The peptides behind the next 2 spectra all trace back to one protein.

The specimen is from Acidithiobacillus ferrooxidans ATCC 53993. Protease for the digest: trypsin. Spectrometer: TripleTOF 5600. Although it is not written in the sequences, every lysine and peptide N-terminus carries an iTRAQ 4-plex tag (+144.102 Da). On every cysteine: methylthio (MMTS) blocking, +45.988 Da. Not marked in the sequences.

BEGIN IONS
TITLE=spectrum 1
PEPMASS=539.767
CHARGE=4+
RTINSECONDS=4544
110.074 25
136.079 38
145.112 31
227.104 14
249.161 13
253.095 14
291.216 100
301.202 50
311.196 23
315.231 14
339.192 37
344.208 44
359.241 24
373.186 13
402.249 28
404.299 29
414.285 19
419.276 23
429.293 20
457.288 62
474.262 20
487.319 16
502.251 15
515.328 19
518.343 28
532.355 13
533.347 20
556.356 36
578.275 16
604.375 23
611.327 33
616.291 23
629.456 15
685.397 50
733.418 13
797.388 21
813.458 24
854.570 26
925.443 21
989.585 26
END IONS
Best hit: GHYNPELYIQADHDLAR (confidence 99%)
Fragment annotation: imm(H) 110.074 | a2 311.196 | b2 339.192 | y3 359.241 | y4 474.262 | b3 502.251 | y5 611.327 | b4 616.291 | y7 797.388 | y8 925.443
Probably mixed in: VIKPQFVVQK [z=3] - y1 291.216 | y3 518.343 | b3 629.456 | b5 854.570 | y7 989.585

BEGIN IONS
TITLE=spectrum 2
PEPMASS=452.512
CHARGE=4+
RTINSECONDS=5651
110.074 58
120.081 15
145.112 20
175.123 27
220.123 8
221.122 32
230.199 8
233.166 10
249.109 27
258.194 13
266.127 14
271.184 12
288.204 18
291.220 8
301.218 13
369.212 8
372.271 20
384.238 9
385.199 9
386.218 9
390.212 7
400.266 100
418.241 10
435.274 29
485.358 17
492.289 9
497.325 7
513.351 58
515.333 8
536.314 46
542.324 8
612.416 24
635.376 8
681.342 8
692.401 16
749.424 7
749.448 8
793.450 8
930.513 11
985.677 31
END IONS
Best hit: LAALVHQHTGVTFIR (confidence 99%)
Fragment annotation: imm(H) 110.074 | imm(F) 120.081 | a1 230.199 | b1 258.194 | y2 288.204 | a3 372.271 | b3 400.266 | y3-NH3 418.241 | y3 435.274 | a4 485.358 | b4 513.351 | y4 536.314 | b5 612.416 | y5 635.376 | y6 692.401 | y7 793.450 | y8 930.513

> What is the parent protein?
Alpha-1,4 glucan phosphorylase (DN052_05635, A0A2W1KJH2).

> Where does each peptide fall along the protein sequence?
LAALVHQHTGVTFIR (539-553), GHYNPELYIQADHDLAR (717-733).

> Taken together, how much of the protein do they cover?
The sequence coverage is 32 of 828 residues, equal to 4%.